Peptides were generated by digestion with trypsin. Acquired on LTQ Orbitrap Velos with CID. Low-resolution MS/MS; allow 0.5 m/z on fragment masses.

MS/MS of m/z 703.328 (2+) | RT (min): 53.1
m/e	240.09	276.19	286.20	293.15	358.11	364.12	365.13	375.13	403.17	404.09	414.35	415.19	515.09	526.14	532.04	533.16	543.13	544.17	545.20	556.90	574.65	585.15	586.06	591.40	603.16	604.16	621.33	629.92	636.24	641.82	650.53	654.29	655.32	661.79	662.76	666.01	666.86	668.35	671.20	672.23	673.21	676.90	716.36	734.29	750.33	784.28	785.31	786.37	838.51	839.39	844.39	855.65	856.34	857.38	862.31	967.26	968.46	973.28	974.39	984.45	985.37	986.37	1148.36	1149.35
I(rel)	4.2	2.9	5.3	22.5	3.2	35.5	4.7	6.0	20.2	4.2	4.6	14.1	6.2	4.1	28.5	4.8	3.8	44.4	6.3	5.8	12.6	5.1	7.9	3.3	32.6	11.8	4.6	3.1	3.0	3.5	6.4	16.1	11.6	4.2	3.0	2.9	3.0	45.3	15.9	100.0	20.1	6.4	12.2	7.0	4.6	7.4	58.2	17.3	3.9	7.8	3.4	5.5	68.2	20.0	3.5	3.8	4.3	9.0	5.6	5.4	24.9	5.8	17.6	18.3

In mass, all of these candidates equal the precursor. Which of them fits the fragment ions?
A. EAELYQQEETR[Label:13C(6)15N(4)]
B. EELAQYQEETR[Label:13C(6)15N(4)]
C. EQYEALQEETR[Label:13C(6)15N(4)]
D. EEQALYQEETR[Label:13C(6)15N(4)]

Answer C: EQYEALQEETR[Label:13C(6)15N(4)]. b and y ions matched to peaks: 7 for A, 7 for B, 12 for C and 7 for D.

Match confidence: near certain, 99%
Fragment assignments: b2-H2O at 240.09 | y2 at 286.20 | b3-H2O at 403.17 | y3 at 415.19 | y4-H2O at 526.14 | b4-H2O at 532.04 | y4 at 544.17 | y4 13C at 545.20 | y9^2 at 574.65 | b5-H2O at 603.16 | y5-H2O at 654.29 | y5 at 672.23 | y5 13C at 673.21 | b6-H2O at 716.36 | b6 at 734.29 | y6 at 785.31 | y6 13C at 786.37 | y7-NH3 at 839.39 | b7-H2O at 844.39 | y7 at 856.34 | y7 13C at 857.38 | b7 at 862.31 | y8-NH3 at 968.46 | b8-H2O at 973.28 | y8 at 985.37 | y8 13C at 986.37 | y9 at 1148.36